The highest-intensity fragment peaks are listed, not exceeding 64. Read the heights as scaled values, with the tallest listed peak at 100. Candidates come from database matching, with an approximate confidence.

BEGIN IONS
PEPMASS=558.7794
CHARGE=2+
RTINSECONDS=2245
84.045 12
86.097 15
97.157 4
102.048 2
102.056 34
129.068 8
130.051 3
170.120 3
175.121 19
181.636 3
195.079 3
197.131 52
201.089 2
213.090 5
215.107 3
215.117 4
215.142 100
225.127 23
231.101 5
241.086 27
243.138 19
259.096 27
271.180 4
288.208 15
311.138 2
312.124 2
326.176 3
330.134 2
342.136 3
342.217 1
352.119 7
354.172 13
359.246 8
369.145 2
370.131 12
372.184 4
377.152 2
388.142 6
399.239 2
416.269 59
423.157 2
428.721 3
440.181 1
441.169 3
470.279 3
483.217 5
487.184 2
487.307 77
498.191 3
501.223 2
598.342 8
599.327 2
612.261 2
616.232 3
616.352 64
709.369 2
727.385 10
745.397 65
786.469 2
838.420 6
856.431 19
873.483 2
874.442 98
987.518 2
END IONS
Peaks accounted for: 84.045 is immonium E-H2O | 86.097 is immonium L/I | 102.056 is a1 | 129.068 is int(AG) | 175.121 is y1 | 201.089 is int(EA) | 215.142 is a2 | 225.127 is b2-H2O | 231.101 is int(EE-CO) | 241.086 is int(EE-H2O) | 243.138 is b2 | 259.096 is int(EE) | 271.180 is y2-NH3 | 288.208 is y2 | 312.124 is int(EEA-H2O) | 330.134 is int(EEA) | 342.217 is y3-NH3 | 354.172 is b3-H2O | 359.246 is y3 | 370.131 is int(EEE-H2O) | 372.184 is b3 | 388.142 is int(EEE) | 399.239 is y4-NH3 | 416.269 is y4 | 428.721 is y8-H2O^2 | 470.279 is y5-NH3 | 483.217 is b4-H2O | 487.307 is y5 | 501.223 is b4 | 598.342 is y6-H2O | 599.327 is y6-NH3 | 612.261 is b5-H2O | 616.352 is y6 | 727.385 is y7-H2O | 745.397 is y7 | 856.431 is y8-H2O | 874.442 is y8 | 987.518 is y9
Match: EIEEEAGALR
ID confidence: very high, 99%
Chemical formula: C46H77N13O19; Calculated monoisotopic mass: 1115.5459 Da; Measured neutral mass: 1115.544 Da

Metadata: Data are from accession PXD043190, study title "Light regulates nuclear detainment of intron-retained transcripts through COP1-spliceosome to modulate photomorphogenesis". The sample originates from Arabidopsis thaliana. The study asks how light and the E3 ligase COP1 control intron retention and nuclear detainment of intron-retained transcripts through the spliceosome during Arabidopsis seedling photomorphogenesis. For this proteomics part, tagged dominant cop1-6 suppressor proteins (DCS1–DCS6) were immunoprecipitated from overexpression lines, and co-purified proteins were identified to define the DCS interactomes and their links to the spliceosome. Sample details: genotype: DCS3 overexpression (HA tag); treatment: immunoprecipitation bait DCS3 (HA tag). Cleaved with trypsin. The measurements used Orbitrap Fusion as the mass spectrometer and HCD for fragmentation.